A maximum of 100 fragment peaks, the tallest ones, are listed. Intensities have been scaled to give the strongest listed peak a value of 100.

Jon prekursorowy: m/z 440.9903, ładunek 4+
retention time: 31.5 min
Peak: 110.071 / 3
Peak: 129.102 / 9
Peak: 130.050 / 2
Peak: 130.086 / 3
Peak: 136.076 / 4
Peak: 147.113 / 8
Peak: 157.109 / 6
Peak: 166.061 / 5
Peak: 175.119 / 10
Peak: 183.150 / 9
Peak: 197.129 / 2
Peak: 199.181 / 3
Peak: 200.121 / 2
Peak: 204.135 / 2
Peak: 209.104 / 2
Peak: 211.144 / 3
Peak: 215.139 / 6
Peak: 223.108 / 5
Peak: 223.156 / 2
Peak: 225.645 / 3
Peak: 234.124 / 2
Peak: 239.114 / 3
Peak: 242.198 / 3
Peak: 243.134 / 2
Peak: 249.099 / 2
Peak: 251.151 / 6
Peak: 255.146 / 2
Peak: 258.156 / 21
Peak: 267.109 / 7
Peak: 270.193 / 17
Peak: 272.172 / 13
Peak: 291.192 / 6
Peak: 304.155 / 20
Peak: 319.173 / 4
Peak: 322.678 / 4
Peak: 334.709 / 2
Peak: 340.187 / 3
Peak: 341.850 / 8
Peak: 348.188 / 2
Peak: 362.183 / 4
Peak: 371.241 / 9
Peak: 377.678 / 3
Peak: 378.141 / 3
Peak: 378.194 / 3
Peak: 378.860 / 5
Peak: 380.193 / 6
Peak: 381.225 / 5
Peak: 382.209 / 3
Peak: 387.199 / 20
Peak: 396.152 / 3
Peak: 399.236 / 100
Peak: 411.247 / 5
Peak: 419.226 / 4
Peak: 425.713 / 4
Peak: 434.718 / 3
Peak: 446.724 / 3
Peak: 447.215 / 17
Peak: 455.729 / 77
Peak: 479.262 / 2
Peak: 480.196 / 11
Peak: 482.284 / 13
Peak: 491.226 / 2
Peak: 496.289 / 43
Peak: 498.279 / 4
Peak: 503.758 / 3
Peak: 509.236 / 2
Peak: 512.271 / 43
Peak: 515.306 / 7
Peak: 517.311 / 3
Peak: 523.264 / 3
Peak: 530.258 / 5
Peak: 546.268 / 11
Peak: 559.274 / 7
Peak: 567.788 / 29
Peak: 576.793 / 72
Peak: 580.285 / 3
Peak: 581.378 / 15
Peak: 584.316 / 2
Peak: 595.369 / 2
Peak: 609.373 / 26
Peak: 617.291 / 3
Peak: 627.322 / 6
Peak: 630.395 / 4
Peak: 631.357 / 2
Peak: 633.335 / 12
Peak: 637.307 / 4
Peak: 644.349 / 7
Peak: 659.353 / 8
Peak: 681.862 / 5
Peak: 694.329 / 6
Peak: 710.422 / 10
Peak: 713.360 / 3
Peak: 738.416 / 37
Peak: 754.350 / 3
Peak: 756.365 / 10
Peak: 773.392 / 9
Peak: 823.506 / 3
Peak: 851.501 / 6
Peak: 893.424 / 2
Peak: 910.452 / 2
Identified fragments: 399.236: b3, 455.729: y7^2, 576.793: y9^2, 512.271: y8^2, 496.289: b4, 738.416: b6, 567.788: y9-H2O^2, 609.373: b5, 258.156: y4^2, 387.199: y6^2, 304.155: y7^3, 447.215: y7-NH3^2, 270.193: b2, 581.378: a5, 272.172: y2, 633.335: y10^2, 756.365: y6-NH3, 175.119: y1, 710.422: a6, 773.392: y6, 371.241: a3, 183.150: int. PI-CO, 341.850: y8^3, 644.349: y5, 515.306: y4, 267.109: int. HE, 251.151: int. IH, 215.139: int. LE-CO, 851.501: b7, 380.193: int. EIH, 627.322: y5-NH3, 157.109: y1-H2O, 411.247: y3-NH3, 681.862: y11^2, 381.225: b3-H2O, 362.183: int. EIH-H2O, 322.678: y5^2, 498.279: y4-NH3, 110.071: immonium H, 503.758: y8-NH3^2, 382.209: b3-NH3, 823.506: a7, 242.198: a2, 446.724: y7-H2O^2, 211.144: int. PI, 378.141: int. HEE-H2O, 378.194: y6-H2O^2, 239.114: int. HE-CO, 340.187: int. LEP, 396.152: int. HEE, 509.236: int. EIHE, 200.121: b3^2, 479.262: b4-NH3, 893.424: y7-NH3, 910.452: y7, 243.134: int. LE, 249.099: int. HE-H2O, 255.146: y2-NH3, 223.156: int. IH-CO
Peptide: RLEPIEIHEESRPR (prob. 99%)
Formula: C75H125N25O24 | Precursor error: -0.5 ppm | From protein: DNA-directed RNA polymerase subunit beta' (rpoC, A0AA86AKX5)

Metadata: Species in the dataset: Sulfurospirillum multivorans and Sulfurospirillum cavolei NBRC 109482. Sample details: material: cells; extract: crude extract, short SDS gel cleanup. The digestion used trypsin. Mass spectrometer: Orbitrap Fusion. Fragmentation method: HCD.